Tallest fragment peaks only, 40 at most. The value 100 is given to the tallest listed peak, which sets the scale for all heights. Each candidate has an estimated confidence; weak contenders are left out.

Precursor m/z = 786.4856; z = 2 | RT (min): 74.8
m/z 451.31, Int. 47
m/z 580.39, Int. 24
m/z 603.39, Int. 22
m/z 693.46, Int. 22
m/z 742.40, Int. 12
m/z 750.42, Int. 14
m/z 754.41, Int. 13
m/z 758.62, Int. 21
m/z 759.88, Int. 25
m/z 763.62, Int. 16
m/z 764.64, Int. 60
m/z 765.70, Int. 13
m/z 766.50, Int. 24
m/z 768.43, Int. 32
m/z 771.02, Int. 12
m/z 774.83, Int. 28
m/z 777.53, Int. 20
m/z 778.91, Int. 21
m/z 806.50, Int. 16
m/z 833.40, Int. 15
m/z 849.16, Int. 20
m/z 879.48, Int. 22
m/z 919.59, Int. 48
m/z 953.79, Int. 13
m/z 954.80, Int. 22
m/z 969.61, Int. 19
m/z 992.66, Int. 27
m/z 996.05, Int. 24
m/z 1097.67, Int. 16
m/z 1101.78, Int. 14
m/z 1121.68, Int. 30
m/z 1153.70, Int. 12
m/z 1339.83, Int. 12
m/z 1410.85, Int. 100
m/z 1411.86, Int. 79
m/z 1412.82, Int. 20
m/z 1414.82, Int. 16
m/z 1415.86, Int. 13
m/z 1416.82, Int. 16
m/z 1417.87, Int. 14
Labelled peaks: y1 451.31 | y2 580.39 | b3 603.39 | y3 693.46 | b4 766.50 | prec-18^2+ 777.53 | y4 806.50 | b5 879.48 | y5 969.61 | b6 992.66 | y6 1097.67 | b7 1121.68
ID: [TMTpro]-GLQYLLEK[TMTpro] (very strong, 99%)
Mods: a TMTpro tag on the N-terminus and a TMTpro tag on K8
Mass error: -0.8 ppm
Bonds covered: 6 of 7
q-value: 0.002
Source protein: Beta-crystallin B2 (CRYBB2, P43320)
Residues: 161-168
Organism: Homo sapiens
Neutral mass: 1570.957 Da

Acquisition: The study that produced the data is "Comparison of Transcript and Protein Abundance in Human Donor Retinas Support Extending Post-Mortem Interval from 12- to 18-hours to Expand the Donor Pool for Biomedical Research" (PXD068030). Taxonomy: Homo sapiens. Peptides were produced with trypsin as the protease. Setup: Orbitrap Eclipse, CID. The fragment scans are low resolution (about ±0.5 m/z).